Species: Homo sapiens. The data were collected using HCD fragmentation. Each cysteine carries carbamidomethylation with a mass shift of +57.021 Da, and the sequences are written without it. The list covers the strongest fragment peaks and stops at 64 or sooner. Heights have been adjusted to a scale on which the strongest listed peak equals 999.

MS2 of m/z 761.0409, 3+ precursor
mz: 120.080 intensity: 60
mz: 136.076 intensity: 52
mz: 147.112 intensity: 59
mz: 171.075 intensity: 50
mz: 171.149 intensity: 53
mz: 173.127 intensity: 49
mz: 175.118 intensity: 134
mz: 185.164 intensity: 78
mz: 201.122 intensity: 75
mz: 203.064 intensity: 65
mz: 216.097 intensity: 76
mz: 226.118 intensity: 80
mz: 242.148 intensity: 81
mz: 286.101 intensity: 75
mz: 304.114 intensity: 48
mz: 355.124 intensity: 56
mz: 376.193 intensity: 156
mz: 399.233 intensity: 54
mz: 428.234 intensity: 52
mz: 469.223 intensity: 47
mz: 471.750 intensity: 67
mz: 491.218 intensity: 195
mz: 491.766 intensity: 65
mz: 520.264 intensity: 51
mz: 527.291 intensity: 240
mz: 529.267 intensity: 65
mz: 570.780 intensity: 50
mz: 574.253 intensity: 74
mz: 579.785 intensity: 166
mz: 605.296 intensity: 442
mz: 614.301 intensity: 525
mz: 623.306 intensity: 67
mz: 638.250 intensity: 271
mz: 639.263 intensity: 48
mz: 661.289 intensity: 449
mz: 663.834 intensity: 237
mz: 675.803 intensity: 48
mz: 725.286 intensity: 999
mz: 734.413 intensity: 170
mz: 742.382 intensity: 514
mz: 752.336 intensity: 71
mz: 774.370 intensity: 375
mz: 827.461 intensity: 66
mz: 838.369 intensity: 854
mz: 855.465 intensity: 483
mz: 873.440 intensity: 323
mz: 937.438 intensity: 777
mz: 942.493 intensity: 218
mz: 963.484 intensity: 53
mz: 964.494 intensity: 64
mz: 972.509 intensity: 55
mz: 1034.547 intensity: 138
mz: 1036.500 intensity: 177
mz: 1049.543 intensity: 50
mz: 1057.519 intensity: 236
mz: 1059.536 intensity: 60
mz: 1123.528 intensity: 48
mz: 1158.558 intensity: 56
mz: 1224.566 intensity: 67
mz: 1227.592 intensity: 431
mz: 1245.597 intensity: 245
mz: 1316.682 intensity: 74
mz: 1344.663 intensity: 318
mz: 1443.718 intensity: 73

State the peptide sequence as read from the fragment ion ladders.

The neutral mass calculated from the precursor m/z 761.0409 and charge 3+ is 2280.101 Da.

y series, C-terminal end first, starting from the mass of water plus a proton (19.018):
y1 175.118: +156.100 = R
y3 376.193: +201.075 = a gap consistent with N + S
y4 491.218: +115.025 = D
y5 638.250: +147.032 = M(+15.99)
y6 725.286: +87.036 = S
y7 838.369: +113.083 = L/I
y8 937.438: +99.069 = V
y9 1036.500: +99.062 = V
y10 1123.528: +87.028 = S
y11 1224.566: +101.038 = T
From: last y ion; to: whole peptide (MH+); difference: 1056.54 = an unread stretch

The b ions, taken from the N-terminus, build up from a proton (1.007):
b 399.233: +398.226 = an unread stretch
b 527.291: +128.058 = Q
b 742.382: +215.091 = a gap consistent with N + T, or Q + S
b 855.465: +113.083 = L/I
b 942.493: +87.028 = S
b 1057.519: +115.026 = D
b 1158.558: +101.039 = T
b 1245.597: +87.039 = S
b 1344.663: +99.066 = V
b 1443.718: +99.055 = V

What the steps support is [398.226]Q[215.091]LSDTSVVLSM[Oxidation]D[201.075]R; they leave the rest open. Any L could be I.

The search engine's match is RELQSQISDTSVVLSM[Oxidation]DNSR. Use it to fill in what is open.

- REL: calculated 398.228, observed 398.226
- SQ: calculated 215.091, observed 215.091
- NS: calculated 201.075, observed 201.075
The whole peptide comes to 2280.102 Da, against 2280.101 measured.

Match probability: 0.99
Fragment ions: 175.118 y(1), 376.193 y(3), 491.218 y(4), 638.250 y(5), 725.286 y(6), 838.369 y(7), 937.438 y(8), 469.223 y(8) 2+, 1036.500 y(9), 1123.528 y(10), 1224.566 y(11), 399.233 b(3), 527.291 b(4), 742.382 b(6), 855.465 b(7), 428.234 b(7) 2+, 942.493 b(8), 471.750 b(8) 2+, 1057.519 b(9), 529.267 b(9) 2+, 1158.558 b(10), 579.785 b(10) 2+, 1245.597 b(11), 623.306 b(11) 2+, 1344.663 b(12), 1443.718 b(13), 574.253 y(5)-CH4SO, 774.370 y(7)-CH4SO, 873.440 y(8)-CH4SO, 972.509 y(9)-CH4SO, 1059.536 y(10)-CH4SO, 661.289 y(12)-H2O 2+, 520.264 b(9)-H2O 2+, 570.780 b(10)-H2O 2+, 1227.592 b(11)-H2O, 614.301 b(11)-H2O 2+, 663.834 b(12)-H2O 2+, 173.127 internal IS-CO, 201.122 internal IS, 203.064 internal SD, 216.097 internal QS, 242.148 internal LQ, 286.101 internal SDT-H2O, 304.114 internal SDT